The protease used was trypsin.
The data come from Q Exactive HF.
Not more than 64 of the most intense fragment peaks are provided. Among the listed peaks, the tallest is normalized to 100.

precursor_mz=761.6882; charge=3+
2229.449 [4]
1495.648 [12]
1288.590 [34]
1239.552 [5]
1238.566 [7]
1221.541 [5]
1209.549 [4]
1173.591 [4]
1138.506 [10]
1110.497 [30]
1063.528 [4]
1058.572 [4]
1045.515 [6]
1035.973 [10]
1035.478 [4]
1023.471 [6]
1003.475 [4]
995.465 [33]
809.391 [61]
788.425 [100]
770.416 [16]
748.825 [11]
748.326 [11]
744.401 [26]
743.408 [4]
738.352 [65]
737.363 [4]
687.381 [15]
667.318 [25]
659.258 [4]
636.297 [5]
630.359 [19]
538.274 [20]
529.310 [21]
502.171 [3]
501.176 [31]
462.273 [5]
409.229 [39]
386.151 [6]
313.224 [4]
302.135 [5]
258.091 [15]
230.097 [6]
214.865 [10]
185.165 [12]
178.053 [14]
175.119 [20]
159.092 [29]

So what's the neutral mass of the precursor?
2282.043 Da; that is (m/z − 1.00728) times 3.

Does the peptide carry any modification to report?
Yes, this peptide carries carbamidomethylation on C10 and deamidation on Q16.

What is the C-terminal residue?
R (arginine).

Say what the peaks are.
175.12 -> y1, 409.23 -> y3, 538.27 -> y4, 667.32 -> y5, 738.35 -> y6, 809.39 -> y7, 995.47 -> y8, 1110.50 -> y9, 1238.57 -> y10, 1495.65 -> y12, 748.33 -> y12++, 529.31 -> b5, 630.36 -> b6, 687.38 -> b7, 788.43 -> b8, 1045.52 -> b10, 1288.59 -> b12, 1221.54 -> y10-NH3, 770.42 -> b8-H2O, 636.30 -> b12-NH3++, 230.10 -> internal-PC[+57.0215]-CO, 258.09 -> internal-PC[+57.0215], 386.15 -> internal-PC[+57.0215]Q, 501.18 -> internal-PC[+57.0215]QD, 159.09 -> imm. W, 748.83 -> y12++ isotope

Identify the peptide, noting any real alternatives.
{"RATTVTGTPC[+57.0215]QDWAAQ[+0.9840]EPHR": 0.99}

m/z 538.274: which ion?
For m/z 538.274, the assignment is y4: the last 4 residues (EPHR), charge 1+.